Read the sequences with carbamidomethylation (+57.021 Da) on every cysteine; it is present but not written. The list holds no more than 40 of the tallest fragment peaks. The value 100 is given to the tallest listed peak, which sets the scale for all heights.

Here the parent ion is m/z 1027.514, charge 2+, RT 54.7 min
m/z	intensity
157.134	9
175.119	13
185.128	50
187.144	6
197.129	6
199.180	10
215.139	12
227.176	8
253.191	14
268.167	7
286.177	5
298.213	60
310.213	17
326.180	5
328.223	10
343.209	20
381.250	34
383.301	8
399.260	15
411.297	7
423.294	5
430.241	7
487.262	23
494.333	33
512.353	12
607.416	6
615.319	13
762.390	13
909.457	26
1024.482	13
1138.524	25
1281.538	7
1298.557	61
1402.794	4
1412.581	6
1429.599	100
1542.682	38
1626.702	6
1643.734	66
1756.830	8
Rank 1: LALITIMCNDFFQGSPAR
Assignment confidence: firm, 99%
Modified residues: only the fixed ones | Elemental formula: C91H144N24O26S2 | Theoretical neutral mass: 2053.0125 Da | Protein match: Protein S100-A2 (S100A2, P10462)
Annotation:
157.134	9	a2
175.119	13	y1
185.128	50	b2
187.144	6	internal IT-CO
197.129	6	internal IT-H2O
199.180	10	internal LI-CO
215.139	12	internal IT
227.176	8	internal LI
253.191	14	?
268.167	7	?
286.177	5	?
298.213	60	b3
310.213	17	internal LIT-H2O
326.180	5	y3-NH3
328.223	10	internal LIT
343.209	20	y3
381.250	34	?
383.301	8	a4
399.260	15	internal ALIT
411.297	7	b4
423.294	5	?
430.241	7	y4
487.262	23	y5
494.333	33	b5-H2O
512.353	12	?
607.416	6	b6-H2O
615.319	13	y6
762.390	13	y7
909.457	26	y8
1024.482	13	y9
1138.524	25	y10
1281.538	7	y11-NH3
1298.557	61	y11
1402.794	4	?
1412.581	6	y12-NH3
1429.599	100	y12
1542.682	38	y13
1626.702	6	y14-NH3
1643.734	66	y14
1756.830	8	?

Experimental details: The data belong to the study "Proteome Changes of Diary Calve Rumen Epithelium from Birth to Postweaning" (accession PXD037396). The sample was obtained from Bos taurus. Cleaved with trypsin. How were the spectra acquired? On Q Exactive HF, using HCD.